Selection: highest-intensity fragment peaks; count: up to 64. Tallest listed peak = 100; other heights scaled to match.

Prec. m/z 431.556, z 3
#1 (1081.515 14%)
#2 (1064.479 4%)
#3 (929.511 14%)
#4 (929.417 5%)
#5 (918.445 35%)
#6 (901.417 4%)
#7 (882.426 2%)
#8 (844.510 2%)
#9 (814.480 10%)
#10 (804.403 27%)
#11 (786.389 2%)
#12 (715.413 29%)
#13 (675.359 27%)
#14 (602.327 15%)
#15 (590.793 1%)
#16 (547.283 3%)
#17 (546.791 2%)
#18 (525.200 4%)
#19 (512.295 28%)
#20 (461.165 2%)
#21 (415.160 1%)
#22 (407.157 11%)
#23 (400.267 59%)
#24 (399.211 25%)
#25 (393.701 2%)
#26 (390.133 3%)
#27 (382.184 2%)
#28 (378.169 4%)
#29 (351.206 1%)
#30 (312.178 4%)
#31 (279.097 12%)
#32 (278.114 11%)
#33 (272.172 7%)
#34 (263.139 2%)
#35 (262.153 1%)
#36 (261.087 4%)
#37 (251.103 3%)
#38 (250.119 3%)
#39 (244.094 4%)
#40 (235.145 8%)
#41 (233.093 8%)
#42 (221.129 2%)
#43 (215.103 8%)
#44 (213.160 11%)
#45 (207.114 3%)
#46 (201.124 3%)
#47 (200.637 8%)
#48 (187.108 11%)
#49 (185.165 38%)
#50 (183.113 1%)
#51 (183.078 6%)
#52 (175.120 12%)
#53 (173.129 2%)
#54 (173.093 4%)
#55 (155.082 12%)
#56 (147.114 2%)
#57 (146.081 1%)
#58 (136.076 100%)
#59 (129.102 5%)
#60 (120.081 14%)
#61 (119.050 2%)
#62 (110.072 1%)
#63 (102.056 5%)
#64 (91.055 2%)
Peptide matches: {"EAYDVLSDPRK": 0.99}
Modified residues: none
Elemental formula: C56H89N15O20
Explained intensity: 40%
Bond coverage: 7 of 10
Source protein: DnaJ homolog subfamily B member 1 (DNAJB1, P25685)
Residues: 50-60
Species: Homo sapiens
Order not fixed by the main ion series: E1-A2, S7-D8, P9-R10
Fragment matches: 102.056 a1 | 129.102 y1-H2O | 136.076 Y immonium | 147.114 y1 | 173.093 a2 | 183.078 b2-H2O | 200.637 y3^2 | 378.169 internal-YDV | 400.267 y3 | 461.165 b4-H2O | 546.791 y9^2 | 602.327 y5 | 715.413 y6 | 814.480 y7 | 929.511 y8
Apparently also in the isolation window: IVYNEYISHR/3 at m/z 431.89, with 175.120 y1 | 213.160 b2 | 312.178 y2 | 399.211 y3 | 512.295 y4 | 675.359 y5 | 804.403 y6 | 918.445 y7 | 1081.515 y8

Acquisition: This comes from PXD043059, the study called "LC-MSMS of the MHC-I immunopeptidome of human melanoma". The sample was sourced from Homo sapiens. Recorded for this sample: extract: MHC class I immunoprecipitated peptides. A protease was not used on the sample before the peptides were measured. The instrument used was orbitrap.